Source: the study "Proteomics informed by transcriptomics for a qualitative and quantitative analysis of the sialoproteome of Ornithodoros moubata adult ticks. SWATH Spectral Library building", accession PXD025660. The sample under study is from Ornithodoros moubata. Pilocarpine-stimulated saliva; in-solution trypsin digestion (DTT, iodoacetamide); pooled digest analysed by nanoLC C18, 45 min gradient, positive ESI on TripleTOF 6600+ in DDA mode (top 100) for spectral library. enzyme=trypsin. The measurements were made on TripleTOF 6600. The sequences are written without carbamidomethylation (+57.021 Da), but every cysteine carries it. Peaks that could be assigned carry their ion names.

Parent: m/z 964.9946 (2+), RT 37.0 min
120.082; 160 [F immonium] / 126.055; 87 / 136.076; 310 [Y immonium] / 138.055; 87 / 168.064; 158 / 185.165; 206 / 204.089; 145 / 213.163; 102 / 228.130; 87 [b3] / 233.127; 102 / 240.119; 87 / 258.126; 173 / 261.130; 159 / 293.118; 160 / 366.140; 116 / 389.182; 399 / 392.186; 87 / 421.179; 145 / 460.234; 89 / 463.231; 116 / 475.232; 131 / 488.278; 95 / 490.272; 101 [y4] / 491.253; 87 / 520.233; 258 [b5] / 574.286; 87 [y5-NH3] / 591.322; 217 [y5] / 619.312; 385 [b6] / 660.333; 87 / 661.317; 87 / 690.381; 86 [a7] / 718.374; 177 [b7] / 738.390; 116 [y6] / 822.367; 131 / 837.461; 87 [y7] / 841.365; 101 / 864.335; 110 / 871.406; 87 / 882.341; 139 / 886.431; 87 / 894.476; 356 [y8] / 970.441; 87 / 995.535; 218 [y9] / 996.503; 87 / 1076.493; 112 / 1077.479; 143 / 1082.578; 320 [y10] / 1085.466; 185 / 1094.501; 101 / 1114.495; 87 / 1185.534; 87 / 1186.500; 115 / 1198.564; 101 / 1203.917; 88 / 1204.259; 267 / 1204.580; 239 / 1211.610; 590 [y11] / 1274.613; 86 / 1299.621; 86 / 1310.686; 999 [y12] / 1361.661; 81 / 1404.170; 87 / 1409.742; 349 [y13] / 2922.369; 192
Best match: VGAEYVVESTGVFTTIEK, 0.99
Modified residues: none; Formula: C87H137N19O30; Calculated mass: 1927.9779 Da; Intensity explained: 46%; Order not shown by the fragments: V1-A3, E4-Y5, T15-K18